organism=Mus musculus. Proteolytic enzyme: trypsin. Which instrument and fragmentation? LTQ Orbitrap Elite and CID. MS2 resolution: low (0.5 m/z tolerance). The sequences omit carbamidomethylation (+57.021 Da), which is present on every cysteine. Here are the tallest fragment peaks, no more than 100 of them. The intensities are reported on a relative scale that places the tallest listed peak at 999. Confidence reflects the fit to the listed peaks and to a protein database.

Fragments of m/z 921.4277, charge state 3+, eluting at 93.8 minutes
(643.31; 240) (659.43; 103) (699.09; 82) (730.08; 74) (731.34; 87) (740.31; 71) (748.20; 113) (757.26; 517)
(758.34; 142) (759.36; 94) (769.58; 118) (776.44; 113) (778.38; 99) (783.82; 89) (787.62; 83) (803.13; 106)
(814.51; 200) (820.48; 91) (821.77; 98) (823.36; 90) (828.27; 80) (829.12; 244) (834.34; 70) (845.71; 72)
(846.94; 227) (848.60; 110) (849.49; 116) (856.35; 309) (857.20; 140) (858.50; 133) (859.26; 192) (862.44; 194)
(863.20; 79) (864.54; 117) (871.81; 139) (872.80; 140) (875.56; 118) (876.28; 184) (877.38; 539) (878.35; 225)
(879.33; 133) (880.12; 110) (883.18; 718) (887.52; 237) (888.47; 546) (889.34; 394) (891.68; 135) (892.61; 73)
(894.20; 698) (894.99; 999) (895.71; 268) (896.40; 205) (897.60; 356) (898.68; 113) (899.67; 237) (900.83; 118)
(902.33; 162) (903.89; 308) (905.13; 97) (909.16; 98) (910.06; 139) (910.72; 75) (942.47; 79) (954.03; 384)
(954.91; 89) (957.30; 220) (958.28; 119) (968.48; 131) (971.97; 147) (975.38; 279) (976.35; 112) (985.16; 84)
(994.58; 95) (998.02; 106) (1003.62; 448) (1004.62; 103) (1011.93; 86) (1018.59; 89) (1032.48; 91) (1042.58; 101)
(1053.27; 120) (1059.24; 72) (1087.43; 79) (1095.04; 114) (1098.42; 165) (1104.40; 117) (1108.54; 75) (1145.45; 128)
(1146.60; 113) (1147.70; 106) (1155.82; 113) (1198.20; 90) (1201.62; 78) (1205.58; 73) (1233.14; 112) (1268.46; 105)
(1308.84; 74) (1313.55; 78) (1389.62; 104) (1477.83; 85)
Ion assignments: y6 at 643.31; y8 at 856.35; y16 2+ at 894.20; y19 2+ at 1053.27; b9 at 828.27; b10 at 975.38; b15 2+ at 776.44; b17 2+ at 897.60; b18 2+ at 954.03; b25 2+ at 1308.84; y7-NH3 at 740.31; y16-H3PO4 2+ at 845.71; y20-H2O 2+ at 1087.43; y24-H3PO4 2+ at 1205.58; b10-H3PO4 at 877.38; b10-H2O at 957.30; b16-H3PO4 2+ at 783.82; b17-H3PO4 2+ at 848.60; y13 2+ or b14-H3PO4 2+ at 699.09; b8 or y7 at 757.26; b19-H2O 2+ or y18-H2O 2+ at 994.58; y18 2+ or b19 2+ at 1003.62; y8 isotope at 857.20; b10-H3PO4 isotope at 878.35; b10-H2O isotope at 958.28; b10 isotope at 976.35
Suggested sequence: S[+79.9663]SGTASSVAFT[+79.9663]PLQGLEIVNPQAAEK [weak, 55%]; else SSGTAS[+79.9663]SVAFT[+79.9663]PLQGLEIVNPQAAEK [very weak, 10%]; else SS[+79.9663]GTASSVAFT[+79.9663]PLQGLEIVNPQAAEK [very weak, 10%]; else SSGTASS[+79.9663]VAFT[+79.9663]PLQGLEIVNPQAAEK [very weak, 5%]
The site of the modification is ambiguous.
Source protein: U4/U6 small nuclear ribonucleoprotein Prp31 (Prpf31, Q8CCF0)
Location: 445-470
Measured neutral mass: 2761.261 Da